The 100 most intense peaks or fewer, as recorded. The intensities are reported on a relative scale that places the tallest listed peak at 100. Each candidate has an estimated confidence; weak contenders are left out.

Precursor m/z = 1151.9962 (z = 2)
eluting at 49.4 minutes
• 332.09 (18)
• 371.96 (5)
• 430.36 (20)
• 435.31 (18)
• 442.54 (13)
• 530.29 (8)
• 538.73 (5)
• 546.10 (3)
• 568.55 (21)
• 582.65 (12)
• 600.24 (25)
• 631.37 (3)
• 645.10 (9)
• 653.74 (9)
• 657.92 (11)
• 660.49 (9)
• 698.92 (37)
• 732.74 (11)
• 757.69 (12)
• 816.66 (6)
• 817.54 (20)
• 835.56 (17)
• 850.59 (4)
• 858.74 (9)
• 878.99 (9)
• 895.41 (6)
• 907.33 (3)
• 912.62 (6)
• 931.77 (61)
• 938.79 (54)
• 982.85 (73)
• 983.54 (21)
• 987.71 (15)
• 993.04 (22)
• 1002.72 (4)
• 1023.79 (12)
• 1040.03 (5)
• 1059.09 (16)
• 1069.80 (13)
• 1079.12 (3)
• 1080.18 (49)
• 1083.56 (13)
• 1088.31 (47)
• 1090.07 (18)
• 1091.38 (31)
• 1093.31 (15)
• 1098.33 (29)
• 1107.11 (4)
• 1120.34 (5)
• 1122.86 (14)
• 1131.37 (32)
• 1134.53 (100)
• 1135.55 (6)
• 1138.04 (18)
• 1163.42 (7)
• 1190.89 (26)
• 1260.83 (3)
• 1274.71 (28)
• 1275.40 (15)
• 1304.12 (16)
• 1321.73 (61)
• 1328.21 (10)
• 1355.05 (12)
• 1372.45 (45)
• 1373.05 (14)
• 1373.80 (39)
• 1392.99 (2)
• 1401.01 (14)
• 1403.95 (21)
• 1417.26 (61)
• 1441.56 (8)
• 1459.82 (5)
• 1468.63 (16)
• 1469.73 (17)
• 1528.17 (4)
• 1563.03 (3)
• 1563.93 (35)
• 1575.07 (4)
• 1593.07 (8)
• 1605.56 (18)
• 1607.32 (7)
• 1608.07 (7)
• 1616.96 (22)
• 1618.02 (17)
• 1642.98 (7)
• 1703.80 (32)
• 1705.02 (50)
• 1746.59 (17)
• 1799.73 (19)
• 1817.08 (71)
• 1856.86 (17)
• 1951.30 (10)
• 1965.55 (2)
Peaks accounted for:
982.85 → y7
1817.08 → y14
1321.73 → b11
931.77 → b8
1703.80 → y13
1616.96 → y12
817.54 → y6-H2O
430.36 → y3-H2O
835.56 → y6
1618.02 → y12 isotope
1468.63 → b12
1373.05 → y10
1083.56 → y17²⁺
582.65 → b5-H2O
816.66 → b7
Ranking:
* HYADISEDQFDFHSYC[+57.0215]LR (confident)
PTMs: carbamidomethylation on C16; Elemental formula: C102H139N27O33S; Monoisotopic mass: 2301.9749 Da; Precursor mass error: +1.3 ppm; Bond coverage: 8 of 17; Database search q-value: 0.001; Precursor neutral mass: 2301.978 Da; Residues whose order the peaks leave open: Y2-D4, Q9-D11, H13-R18

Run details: Sample organism: Arabidopsis thaliana. Sample details: material: leaf; time: 6 weeks after germination; medium: soil, short-day; extract: Strep-Tactin XT affinity pull-down eluate. Digestion enzyme: trypsin. Instrument: Q Exactive HF (fragmentation by CID). Fragments were measured at unit resolution, so match them within 0.5 m/z.